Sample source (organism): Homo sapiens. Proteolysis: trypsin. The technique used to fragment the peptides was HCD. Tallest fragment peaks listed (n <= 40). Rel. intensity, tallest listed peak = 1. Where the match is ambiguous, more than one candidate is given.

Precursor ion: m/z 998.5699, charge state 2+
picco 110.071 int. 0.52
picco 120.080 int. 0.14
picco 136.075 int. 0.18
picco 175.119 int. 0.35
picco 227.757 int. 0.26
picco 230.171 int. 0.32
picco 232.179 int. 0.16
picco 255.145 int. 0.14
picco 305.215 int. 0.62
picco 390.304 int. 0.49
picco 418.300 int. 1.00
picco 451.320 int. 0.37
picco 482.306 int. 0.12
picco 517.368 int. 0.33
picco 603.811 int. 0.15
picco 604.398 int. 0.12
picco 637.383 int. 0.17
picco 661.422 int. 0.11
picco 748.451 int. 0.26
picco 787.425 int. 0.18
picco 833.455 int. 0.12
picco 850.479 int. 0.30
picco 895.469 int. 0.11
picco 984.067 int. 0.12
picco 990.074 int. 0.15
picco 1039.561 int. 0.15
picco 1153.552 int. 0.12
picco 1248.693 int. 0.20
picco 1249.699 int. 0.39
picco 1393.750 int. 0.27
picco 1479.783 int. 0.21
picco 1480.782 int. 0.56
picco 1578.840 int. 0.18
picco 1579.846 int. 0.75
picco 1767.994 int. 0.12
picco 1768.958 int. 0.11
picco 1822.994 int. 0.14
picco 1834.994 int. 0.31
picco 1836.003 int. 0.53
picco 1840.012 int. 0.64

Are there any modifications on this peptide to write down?
Yes, list a TMTpro tag on the N-terminus.

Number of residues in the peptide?
Its length is 17 residues.

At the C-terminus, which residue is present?
R, that is, arginine.

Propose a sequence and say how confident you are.
(tmtpro)-IVSGSPISTPSPSPLPR, 99%

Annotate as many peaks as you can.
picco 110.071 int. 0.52 unassigned
picco 120.080 int. 0.14 unassigned
picco 136.075 int. 0.18 unassigned
picco 175.119 int. 0.35 y1
picco 227.757 int. 0.26 unassigned
picco 230.171 int. 0.32 unassigned
picco 232.179 int. 0.16 unassigned
picco 255.145 int. 0.14 y2-NH3
picco 305.215 int. 0.62 tag ion
picco 390.304 int. 0.49 a1
picco 418.300 int. 1.00 b1
picco 451.320 int. 0.37 unassigned
picco 482.306 int. 0.12 y4
picco 517.368 int. 0.33 b2
picco 603.811 int. 0.15 unassigned
picco 604.398 int. 0.12 b3
picco 637.383 int. 0.17 unassigned
picco 661.422 int. 0.11 b4
picco 748.451 int. 0.26 b5
picco 787.425 int. 0.18 unassigned
picco 833.455 int. 0.12 y8-NH3
picco 850.479 int. 0.30 y8
picco 895.469 int. 0.11 unassigned
picco 984.067 int. 0.12 unassigned
picco 990.074 int. 0.15 parent-NH3++
picco 1039.561 int. 0.15 unassigned
picco 1153.552 int. 0.12 unassigned
picco 1248.693 int. 0.20 y12
picco 1249.699 int. 0.39 unassigned
picco 1393.750 int. 0.27 unassigned
picco 1479.783 int. 0.21 y15
picco 1480.782 int. 0.56 unassigned
picco 1578.840 int. 0.18 y16
picco 1579.846 int. 0.75 unassigned
picco 1767.994 int. 0.12 unassigned
picco 1768.958 int. 0.11 unassigned
picco 1822.994 int. 0.14 unassigned
picco 1834.994 int. 0.31 unassigned
picco 1836.003 int. 0.53 unassigned
picco 1840.012 int. 0.64 unassigned

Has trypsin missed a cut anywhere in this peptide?
None present.

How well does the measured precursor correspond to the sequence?
The expected m/z is 998.5735, making the error -3.6 ppm.

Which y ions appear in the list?
y1, y4, y8, y12, y15 and y16.